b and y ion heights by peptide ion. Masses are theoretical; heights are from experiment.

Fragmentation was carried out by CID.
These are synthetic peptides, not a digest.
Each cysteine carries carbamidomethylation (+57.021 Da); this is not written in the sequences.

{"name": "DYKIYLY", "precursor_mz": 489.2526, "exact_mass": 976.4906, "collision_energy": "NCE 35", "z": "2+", "peak_list": [[182.081,0.48,"y1"],[260.642,0.02,"b4++"],[279.098,0.18,"b2"],[295.165,0.23,"y2"],[342.174,0.02,"b5++"],[398.716,0.16,"b6++"],[407.193,0.06,"b3"],[431.739,0.02,"y6++"],[458.229,0.09,"y3"],[520.277,0.07,"b4"],[571.313,0.06,"y4"],[683.340,0.26,"b5"],[699.408,0.59,"y5"],[796.424,1.00,"b6"]]}

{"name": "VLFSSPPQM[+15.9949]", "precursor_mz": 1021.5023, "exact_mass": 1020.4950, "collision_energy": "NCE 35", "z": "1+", "peak_list": [[391.165,0.05,"y3"],[488.217,1.00,"y4"],[575.249,0.13,"y5"],[662.281,0.03,"y6"],[809.350,0.08,"y7"],[856.456,0.08,"b8"]]}

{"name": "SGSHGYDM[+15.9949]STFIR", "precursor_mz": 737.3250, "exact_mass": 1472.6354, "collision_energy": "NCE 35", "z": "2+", "peak_list": [[288.203,0.04,"y2"],[369.152,0.18,"b4"],[426.173,0.12,"b5"],[435.271,0.07,"y3"],[536.319,0.07,"y4"],[553.253,0.04,"y9++"],[589.237,0.39,"b6"],[621.782,1.00,"y10++"],[623.351,0.25,"y5"],[650.269,0.04,"b12++"],[665.298,0.25,"y11++"],[693.809,0.09,"y12++"],[704.263,0.55,"b7"],[770.387,0.39,"y6"],[851.299,0.05,"b8"],[885.413,0.30,"y7"],[938.331,0.04,"b9"],[1039.379,0.04,"b10"],[1048.477,0.29,"y8"],[1105.498,0.86,"y9"],[1186.447,0.05,"b11"],[1242.557,0.02,"y10"],[1299.531,0.14,"b12"]]}

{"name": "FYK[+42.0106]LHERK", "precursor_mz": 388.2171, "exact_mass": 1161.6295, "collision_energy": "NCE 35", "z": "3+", "peak_list": [[285.161,0.03,"y4++"],[303.214,0.03,"y2"],[311.139,0.07,"b2"],[341.703,0.06,"y5++"],[366.197,0.02,"b5++"],[426.756,1.00,"y6++"],[432.257,0.03,"y3"],[481.245,0.03,"b3"],[508.288,0.74,"y7++"],[569.315,0.01,"y4"],[682.399,0.01,"y5"]]}

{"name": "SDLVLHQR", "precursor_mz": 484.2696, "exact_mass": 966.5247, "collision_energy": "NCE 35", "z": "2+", "peak_list": [[175.119,0.04,"y1"],[203.066,0.03,"b2"],[277.164,0.07,"y4++"],[303.178,0.22,"y2"],[316.150,0.45,"b3"],[326.698,0.12,"y5++"],[383.240,0.85,"y6++"],[397.214,0.04,"b7++"],[415.219,0.26,"b4"],[440.236,0.67,"y3"],[528.303,0.09,"b5"],[553.320,1.00,"y4"],[652.389,0.34,"y5"],[665.362,0.16,"b6"],[765.473,0.05,"y6"],[793.420,0.06,"b7"]]}